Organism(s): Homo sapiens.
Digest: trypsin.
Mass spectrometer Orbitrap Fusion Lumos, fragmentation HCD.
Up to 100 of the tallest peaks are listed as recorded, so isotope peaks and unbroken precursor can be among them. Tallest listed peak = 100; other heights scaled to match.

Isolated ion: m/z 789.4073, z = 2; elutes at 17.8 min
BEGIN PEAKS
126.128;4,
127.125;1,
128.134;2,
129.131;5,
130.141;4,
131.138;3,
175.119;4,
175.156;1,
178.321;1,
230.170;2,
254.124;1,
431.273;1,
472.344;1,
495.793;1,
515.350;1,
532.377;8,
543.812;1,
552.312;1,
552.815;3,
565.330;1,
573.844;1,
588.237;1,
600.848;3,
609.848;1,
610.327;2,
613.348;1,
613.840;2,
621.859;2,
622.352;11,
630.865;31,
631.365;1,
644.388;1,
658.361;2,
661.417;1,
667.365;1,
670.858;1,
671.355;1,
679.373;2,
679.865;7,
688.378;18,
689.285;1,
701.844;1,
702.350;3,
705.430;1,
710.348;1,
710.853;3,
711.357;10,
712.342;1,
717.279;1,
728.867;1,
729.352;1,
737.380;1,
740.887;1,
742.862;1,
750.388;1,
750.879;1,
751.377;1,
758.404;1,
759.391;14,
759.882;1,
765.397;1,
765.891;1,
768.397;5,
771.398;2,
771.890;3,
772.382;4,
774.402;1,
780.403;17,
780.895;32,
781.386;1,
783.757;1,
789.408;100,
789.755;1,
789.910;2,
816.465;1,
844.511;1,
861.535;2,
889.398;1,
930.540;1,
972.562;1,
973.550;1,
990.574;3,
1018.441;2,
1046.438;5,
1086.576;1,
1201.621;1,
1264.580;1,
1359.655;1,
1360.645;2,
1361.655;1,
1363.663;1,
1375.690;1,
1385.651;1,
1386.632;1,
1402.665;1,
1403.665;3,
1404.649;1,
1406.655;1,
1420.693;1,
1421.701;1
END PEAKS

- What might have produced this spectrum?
  SDDNRESLEK[TMT6plex]R
Estimated probability: 99%

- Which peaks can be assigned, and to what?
  126.128 (tag reporter); 127.125 (tag reporter); 128.134 (tag reporter); 129.131 (tag reporter); 130.141 (tag reporter); 131.138 (tag reporter); 175.119 (y1); 230.170 (whole tag); 431.273 (y5++); 495.793 (y6++); 515.350 (y2-NH3); 532.377 (y2); 565.330 (y7-NH3++); 573.844 (y7++); 588.237 (b5); 621.859 (y8-H2O++); 622.352 (y8-NH3++); 630.865 (y8++); 631.365 (y8++ iso1); 644.388 (y3-NH3); 661.417 (y3); 679.373 (y9-H2O++); 679.865 (y9-NH3++); 688.378 (y9++); 689.285 (a6); 702.350 (b10++); 717.279 (b6); 737.380 (y10-NH3++); 780.403 (precursor-H2O++); 780.895 (precursor-NH3++); 789.408 (precursor++); 789.910 (precursor++ iso1); 844.511 (y5-NH3); 861.535 (y5); 972.562 (y6-H2O); 973.550 (y6-NH3); 990.574 (y6); 1018.441 (a9); 1046.438 (b9)

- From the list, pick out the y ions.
  y1, y2, y3, y5, y6, y7, y8 and y9.